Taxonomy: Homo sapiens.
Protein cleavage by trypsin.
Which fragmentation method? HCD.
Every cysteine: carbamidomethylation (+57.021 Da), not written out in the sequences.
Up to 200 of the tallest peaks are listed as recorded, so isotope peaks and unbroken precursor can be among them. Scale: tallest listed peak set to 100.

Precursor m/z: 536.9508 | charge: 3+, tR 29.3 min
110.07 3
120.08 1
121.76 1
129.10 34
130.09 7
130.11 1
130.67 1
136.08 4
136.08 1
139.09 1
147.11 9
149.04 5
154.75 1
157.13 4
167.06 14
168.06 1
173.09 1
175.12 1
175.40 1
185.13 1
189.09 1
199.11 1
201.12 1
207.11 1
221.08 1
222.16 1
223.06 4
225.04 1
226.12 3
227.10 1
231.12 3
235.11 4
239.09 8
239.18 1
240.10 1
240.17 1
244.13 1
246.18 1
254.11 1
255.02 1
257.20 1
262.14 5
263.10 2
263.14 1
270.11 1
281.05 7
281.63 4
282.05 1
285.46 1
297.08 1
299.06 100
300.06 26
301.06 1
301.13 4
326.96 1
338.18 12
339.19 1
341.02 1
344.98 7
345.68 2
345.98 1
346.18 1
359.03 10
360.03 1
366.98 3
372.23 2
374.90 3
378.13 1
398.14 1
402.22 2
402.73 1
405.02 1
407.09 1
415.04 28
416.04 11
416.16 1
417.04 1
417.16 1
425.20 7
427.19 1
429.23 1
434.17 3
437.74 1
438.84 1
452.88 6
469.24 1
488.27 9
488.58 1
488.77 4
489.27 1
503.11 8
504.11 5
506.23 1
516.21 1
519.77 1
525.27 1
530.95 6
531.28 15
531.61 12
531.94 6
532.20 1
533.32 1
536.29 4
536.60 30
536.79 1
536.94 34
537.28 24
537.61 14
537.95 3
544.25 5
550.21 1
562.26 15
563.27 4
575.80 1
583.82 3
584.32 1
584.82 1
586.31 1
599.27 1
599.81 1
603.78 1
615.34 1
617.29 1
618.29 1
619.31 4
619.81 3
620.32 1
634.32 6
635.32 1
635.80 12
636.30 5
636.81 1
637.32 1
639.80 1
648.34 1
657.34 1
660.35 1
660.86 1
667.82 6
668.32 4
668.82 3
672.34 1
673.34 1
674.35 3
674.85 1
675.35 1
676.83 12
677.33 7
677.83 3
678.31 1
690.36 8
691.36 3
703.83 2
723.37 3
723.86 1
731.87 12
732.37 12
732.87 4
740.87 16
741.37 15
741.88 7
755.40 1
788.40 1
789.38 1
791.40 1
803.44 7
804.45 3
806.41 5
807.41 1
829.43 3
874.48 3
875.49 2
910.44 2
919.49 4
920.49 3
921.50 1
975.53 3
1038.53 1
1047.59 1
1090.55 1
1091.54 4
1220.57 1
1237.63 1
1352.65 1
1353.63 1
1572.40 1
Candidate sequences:
* KKDFDTALKHYDK (prob. 0.99)
Modifications: none; Calculated mass: 1607.8308 Da; Error: -0.1 ppm; Source protein: Stress-induced-phosphoprotein 1 (STIP1, P31948); Taxon: Homo sapiens; Measured neutral mass: 1607.831 Da
Assignments: Imm-H 110.07 | Imm-F 120.08 | b2 2+ 129.10 | y1-NH3 130.09 | Imm-Y 136.08 | y1 147.11 | int. AL-CO 157.13 | int. TA 173.09 | int. AL 185.13 | int. DF-CO 235.11 | b2-H2O 239.18 | b2-NH3 240.17 | y2-H2O 244.13 | b2 257.20 | y2 262.14 | int. DF 263.10 | y2 isotope 263.14 | y4 2+ 281.63 | int. HY 301.13 | y5 2+ 345.68 | y5 2+ isotope 346.18 | b3 372.23 | int. DFD 378.13 | y6 2+ 402.22 | y6 2+ isotope 402.73 | int. HYD 416.16 | int. HYD isotope 417.16 | y3 425.20 | y7-NH3 2+ 429.23 | y7 2+ 437.74 | y8 2+ 488.27 | y8 2+ isotope 488.77 | y8 2+ 2nd isotope 489.27 | int. KDFD 506.23 | precursor-H2O 3+ 530.95 | precursor-NH3 3+ 531.28 | precursor-NH3 3+ isotope 531.61 | precursor-NH3 3+ 2nd isotope 531.94 | y4-H2O 544.25 | y4 562.26 | y4 isotope 563.27 | b10-H2O 2+ 583.82 | b10-H2O 2+ isotope 584.32 | b5-NH3 617.29 | y10 2+ 619.31 | y10 2+ isotope 619.81 | y10 2+ 2nd isotope 620.32 | b5 634.32 | b5 isotope 635.32 | y11-H2O 2+ 667.82 | y11-H2O 2+ isotope 668.32 | y11-H2O 2+ 2nd isotope 668.82 | y5-H2O 672.34 | y5-H2O isotope 673.34 | b11 2+ 674.35 | y11 2+ 676.83 | y11 2+ isotope 677.33 | y11 2+ 2nd isotope 677.83 | y5 690.36 | y5 isotope 691.36 | b12-NH3 2+ 723.37 | b12 2+ 731.87 | y12-NH3 2+ 732.37 | y12-NH3 2+ isotope 732.87 | y12 2+ 740.87 | y12 2+ isotope 741.37 | y12 2+ 2nd isotope 741.88 | b7-H2O 788.40 | b7-NH3 789.38 | y6 803.44 | b7 806.41 | b7 isotope 807.41 | y7 874.48 | y7 isotope 875.49 | b8 919.49 | y8 975.53 | b9 1047.59 | y9 1090.55 | y10 1237.63 | y11 1352.65